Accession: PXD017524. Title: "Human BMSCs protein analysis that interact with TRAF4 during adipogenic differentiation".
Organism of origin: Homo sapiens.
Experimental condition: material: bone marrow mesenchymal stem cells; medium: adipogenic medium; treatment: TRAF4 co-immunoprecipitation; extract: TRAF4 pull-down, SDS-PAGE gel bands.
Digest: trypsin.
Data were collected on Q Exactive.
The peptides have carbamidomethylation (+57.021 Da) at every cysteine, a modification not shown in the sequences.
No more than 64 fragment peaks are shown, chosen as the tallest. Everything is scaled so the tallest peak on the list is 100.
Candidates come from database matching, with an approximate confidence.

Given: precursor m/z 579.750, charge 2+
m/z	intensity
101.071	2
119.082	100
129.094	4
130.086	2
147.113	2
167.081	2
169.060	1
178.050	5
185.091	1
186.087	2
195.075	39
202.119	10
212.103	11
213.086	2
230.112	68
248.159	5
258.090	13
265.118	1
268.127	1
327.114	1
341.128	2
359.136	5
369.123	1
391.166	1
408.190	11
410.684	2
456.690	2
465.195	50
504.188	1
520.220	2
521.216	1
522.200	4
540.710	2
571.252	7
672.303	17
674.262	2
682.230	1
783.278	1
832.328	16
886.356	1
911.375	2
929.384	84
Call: TQPCTYCTK (0.99)
Bond coverage: 7 of 8; Taxon: Homo sapiens
Peak labels:
101.071 Q immonium
130.086 y1-NH3
147.113 y1
202.119 a2
212.103 b2-H2O
213.086 b2-NH3
230.112 b2
248.159 y2
258.090 int. PC
265.118 int. TY
341.128 int. PCT-H2O
359.136 int. PCT
391.166 y3-NH3
408.190 y3
465.195 y7(2+)
520.220 y8-H2O(2+)
522.200 int. PCTY
571.252 y4
672.303 y5
682.230 int. PCTYC
783.278 int. PCTYCT
832.328 y6
911.375 y7-H2O
929.384 y7